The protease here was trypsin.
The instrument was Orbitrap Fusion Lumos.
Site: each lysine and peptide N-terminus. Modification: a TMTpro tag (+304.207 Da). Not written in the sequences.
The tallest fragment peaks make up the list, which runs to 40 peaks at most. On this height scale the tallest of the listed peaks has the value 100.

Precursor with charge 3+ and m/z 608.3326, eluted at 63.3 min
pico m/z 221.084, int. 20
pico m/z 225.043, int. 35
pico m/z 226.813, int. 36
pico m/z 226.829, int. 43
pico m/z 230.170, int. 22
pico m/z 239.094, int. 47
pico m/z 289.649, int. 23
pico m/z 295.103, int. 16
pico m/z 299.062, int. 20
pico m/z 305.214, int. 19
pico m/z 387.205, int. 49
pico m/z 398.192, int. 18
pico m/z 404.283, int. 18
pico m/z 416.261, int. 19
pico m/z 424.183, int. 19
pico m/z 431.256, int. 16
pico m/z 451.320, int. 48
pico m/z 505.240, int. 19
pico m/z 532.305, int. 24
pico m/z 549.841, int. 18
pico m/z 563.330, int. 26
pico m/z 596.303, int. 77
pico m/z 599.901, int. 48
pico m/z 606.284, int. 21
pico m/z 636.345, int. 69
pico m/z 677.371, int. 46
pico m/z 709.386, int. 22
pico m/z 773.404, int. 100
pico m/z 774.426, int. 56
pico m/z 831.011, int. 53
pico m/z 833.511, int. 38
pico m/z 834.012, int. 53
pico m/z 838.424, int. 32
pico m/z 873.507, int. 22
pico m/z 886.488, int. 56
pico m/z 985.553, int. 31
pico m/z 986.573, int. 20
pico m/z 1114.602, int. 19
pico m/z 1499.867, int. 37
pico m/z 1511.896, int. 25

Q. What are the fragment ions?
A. y5 (636.345) | y6 +H (773.404) | y6^2 (387.205) | y7 +L (886.488) | y8 +V (985.553) | y9 +E (1114.602) | b3 +GSM(ox) (596.303) | b4 +I (709.386) | b5 +E (838.424) | b2-H2O (431.256) | b3-CH4SO (532.305) | b5-CH4SO (774.426) | tag ion (305.214)

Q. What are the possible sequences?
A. GSM(ox)IEVLHSNFIR 99%

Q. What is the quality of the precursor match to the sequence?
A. The deviation from the calculated m/z of 608.3317 is +1.5 ppm.

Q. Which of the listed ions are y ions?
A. y5, y6, y7, y8 and y9.

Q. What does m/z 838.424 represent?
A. That's b5 at m/z 838.424, in other words the first 5 residues (GSMIE), charge 1+.

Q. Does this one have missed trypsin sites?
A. Count: 0.